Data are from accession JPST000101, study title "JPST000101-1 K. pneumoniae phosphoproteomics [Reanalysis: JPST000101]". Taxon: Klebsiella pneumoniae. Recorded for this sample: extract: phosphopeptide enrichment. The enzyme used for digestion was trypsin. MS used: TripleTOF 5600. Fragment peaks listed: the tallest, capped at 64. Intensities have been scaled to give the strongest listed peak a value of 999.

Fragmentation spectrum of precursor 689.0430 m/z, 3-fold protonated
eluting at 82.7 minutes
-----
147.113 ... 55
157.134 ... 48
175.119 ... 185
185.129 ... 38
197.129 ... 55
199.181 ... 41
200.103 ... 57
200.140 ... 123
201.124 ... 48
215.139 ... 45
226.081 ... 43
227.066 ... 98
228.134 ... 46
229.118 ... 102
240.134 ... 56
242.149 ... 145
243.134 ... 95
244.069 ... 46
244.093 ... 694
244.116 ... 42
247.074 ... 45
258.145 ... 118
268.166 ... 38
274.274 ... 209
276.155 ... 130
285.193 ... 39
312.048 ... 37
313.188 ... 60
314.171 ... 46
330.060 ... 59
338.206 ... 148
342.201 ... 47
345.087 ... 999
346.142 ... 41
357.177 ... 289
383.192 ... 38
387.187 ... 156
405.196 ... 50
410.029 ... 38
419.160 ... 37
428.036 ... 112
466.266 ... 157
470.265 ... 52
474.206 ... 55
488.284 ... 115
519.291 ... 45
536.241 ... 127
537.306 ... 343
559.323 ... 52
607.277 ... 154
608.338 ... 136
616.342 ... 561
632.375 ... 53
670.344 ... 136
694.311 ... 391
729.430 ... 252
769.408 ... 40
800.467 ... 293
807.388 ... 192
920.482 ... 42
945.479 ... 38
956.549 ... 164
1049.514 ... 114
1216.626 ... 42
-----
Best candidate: [-17.0265]-QLIQAALQMEGVALGAALER
Confidence: 0.99
Mass error: +1.6 ppm; Share of listed intensity explained: 35%; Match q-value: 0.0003; Precursor neutral mass: 2064.107 Da; Order not shown by the fragments: Q1-I3, L7-Q8, M9-E10, G11-V12, A17-E19
Assignments: y1+ (175.119), a2+ (197.129), internal GAA (200.103), internal GVA (228.134), internal ALG (242.149), internal IQA (313.188), internal ALE (314.171), b3+ (338.206), b4+ (466.266), y4-H2O+ (470.265), y4+ (488.284), b5-H2O+ (519.291), b5+ (537.306), y5+ (559.323), b6+ (608.338), y6+ (616.342), y7+ (729.430), y8+ (800.467), y10+ (956.549), y12+ (1216.626)
Further peaks fit a co-eluting peptide: DQIIEAVSAM[+15.9949]SVMDVVELISAMEEK [z=4] - y1+ (147.113), b2+ (244.093), y2+ (276.155), b3+ (357.177), y3+ (405.196), y4+ (536.241), y5+ (607.277), b6+ (670.344), y6+ (694.311), b7+ (769.408), y7+ (807.388), y8+ (920.482), y9+ (1049.514)